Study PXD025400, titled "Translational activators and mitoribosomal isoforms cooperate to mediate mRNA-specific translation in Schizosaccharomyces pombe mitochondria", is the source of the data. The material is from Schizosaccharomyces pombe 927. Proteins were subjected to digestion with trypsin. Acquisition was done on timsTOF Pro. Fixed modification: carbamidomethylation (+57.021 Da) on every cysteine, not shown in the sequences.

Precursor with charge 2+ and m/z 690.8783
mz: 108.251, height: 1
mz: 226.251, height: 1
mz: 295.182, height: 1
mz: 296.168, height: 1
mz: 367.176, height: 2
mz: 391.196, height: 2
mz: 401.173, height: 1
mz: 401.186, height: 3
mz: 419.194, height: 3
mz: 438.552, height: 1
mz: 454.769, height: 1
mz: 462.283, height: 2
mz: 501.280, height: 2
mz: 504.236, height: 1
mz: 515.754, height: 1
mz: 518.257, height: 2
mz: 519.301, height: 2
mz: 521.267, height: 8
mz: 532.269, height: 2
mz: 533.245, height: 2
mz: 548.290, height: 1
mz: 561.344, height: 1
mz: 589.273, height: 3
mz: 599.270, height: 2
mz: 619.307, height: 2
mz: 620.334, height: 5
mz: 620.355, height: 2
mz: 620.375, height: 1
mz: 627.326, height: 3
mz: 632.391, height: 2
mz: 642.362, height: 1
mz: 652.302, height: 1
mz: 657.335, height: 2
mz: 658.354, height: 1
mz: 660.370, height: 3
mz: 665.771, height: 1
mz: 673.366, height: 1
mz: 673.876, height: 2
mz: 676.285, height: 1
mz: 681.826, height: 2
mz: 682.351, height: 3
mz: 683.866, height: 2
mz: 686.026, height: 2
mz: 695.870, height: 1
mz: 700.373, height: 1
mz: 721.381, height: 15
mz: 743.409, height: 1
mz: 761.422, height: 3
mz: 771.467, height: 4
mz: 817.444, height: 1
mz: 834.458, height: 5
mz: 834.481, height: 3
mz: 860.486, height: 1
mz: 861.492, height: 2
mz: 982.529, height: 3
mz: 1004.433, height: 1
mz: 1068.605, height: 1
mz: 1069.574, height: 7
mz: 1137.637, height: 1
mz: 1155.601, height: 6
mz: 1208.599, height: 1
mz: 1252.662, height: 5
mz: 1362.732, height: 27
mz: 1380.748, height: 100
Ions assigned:
419.194: int(PSSF)
504.236: y5-NH3
521.267: y5
620.334: y6
642.362: b6-H2O
660.370: b6
721.381: y7
743.409: b7-H2O
761.422: b7
817.444: y8-NH3
834.458: y8
860.486: b8
1155.601: y11
1252.662: y12
1380.748: p
Likeliest peptide: KPSSFITVTTSGR
Confidence in the match: 99%
Mods: none
Chemical formula: C60H101N17O20
Monoisotopic mass: 1379.7409 Da
Precursor mass error: +0.8 ppm
Intensity explained: 57%
Bonds covered: 6 of 12
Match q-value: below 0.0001
Protein: Uncharacterized protein C962.01 (SPCC962.01, O14065)
Position in protein: 506-518
Species: Schizosaccharomyces pombe
Residues whose order the peaks leave open: S3-F5, T9-R13